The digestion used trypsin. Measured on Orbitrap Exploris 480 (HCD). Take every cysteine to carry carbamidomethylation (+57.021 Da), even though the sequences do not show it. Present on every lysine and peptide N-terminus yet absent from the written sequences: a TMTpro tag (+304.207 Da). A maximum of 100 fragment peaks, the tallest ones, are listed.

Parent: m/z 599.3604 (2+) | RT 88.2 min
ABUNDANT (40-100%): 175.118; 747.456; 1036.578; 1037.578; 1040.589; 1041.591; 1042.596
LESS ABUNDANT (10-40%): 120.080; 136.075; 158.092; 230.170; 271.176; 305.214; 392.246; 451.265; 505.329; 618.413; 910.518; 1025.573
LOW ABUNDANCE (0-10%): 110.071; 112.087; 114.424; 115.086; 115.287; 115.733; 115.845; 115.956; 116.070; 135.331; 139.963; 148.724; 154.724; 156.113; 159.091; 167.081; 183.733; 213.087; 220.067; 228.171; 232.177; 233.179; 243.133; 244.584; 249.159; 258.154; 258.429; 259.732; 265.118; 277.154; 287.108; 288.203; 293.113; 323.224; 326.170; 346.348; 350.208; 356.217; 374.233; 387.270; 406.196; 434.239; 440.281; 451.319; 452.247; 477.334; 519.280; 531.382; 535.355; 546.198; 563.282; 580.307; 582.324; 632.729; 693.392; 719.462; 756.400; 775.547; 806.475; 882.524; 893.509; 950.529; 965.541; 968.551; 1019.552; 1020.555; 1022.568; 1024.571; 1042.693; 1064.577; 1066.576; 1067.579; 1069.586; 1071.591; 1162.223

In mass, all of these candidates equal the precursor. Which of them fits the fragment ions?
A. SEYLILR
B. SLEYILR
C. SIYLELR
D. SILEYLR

Candidate D.

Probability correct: 99%
Peak assignments: y1 (175.12) | b4 (747.46) | imm. Y (136.08) | y3 (451.27) | b5 (910.52) | b3 (618.41) | b2 (505.33) | y2-NH3 (271.18) | whole tag (305.21) | b1 (392.25) | y1-NH3 (158.09) | y3-NH3 (434.24) | y6 (806.48) | y5 (693.39) | y2 (288.20) | imm. R-NH3 (112.09) | a4 (719.46) | a5 (882.52) | int(ILE) (356.22) | a2 (477.33) | y4-NH3 (563.28) | int(ILEY) (519.28) | y4 (580.31) | int(LEY) (406.20)